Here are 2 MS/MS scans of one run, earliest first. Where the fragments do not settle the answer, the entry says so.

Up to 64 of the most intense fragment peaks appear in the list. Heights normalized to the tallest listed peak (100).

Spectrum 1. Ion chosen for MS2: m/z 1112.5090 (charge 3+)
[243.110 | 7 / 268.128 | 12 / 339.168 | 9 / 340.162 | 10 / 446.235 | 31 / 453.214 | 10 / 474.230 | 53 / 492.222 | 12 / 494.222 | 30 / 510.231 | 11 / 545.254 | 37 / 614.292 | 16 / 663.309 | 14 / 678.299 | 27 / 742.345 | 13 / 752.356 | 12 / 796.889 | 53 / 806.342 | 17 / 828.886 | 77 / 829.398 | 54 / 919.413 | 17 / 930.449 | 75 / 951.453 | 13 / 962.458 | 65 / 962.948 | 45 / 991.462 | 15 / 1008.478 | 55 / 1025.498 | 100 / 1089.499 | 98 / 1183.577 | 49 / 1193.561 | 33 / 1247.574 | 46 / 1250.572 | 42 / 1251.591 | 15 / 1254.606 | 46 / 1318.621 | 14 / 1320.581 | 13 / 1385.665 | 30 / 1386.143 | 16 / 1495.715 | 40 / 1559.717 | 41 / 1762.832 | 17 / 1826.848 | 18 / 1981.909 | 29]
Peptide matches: no confident match

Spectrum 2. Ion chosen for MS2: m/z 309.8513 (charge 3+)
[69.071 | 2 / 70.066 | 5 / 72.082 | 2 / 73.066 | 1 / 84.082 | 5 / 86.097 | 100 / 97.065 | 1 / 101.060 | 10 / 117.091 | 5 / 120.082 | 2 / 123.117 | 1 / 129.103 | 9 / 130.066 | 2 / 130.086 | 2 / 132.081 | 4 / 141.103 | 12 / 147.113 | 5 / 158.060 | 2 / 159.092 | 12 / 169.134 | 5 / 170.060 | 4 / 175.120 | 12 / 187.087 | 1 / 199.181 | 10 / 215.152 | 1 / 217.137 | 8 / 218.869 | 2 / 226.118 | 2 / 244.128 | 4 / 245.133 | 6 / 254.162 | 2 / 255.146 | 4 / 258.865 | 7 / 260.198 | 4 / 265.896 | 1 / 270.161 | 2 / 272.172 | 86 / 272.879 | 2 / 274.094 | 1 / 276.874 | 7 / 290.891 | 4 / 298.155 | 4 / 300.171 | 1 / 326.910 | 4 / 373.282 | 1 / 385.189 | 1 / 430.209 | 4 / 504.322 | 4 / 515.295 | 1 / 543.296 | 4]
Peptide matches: unidentified

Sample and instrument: organism=Homo sapiens. Human articular cartilage from osteoarthritis patients with or without type 2 diabetes was profiled to find protein (and lipid) differences linked to the metabolic osteoarthritis/diabetes phenotype. The proteomic part uses label-free shotgun LC-MS/MS of cartilage digests. The sample: material: cartilage; clinical group: osteoarthritis. The peptides result from digestion with trypsin. The instrument was Q Exactive, and the fragmentation method was HCD.